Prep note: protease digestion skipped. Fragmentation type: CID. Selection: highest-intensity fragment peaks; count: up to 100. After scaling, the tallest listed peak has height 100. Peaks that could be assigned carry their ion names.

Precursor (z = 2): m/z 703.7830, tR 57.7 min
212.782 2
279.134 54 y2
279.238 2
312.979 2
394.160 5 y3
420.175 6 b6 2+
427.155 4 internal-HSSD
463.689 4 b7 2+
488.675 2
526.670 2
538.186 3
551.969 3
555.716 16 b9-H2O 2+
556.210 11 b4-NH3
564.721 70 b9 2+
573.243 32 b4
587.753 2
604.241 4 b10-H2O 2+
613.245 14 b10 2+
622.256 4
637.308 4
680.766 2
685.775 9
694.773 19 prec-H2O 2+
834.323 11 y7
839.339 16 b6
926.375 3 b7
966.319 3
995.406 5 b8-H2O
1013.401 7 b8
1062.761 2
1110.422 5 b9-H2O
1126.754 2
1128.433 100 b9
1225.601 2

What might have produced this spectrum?
* RDWDEHSSDPY (99%)

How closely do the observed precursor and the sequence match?
The calculated m/z equals 703.7840; accordingly, the error equals -1.4 ppm.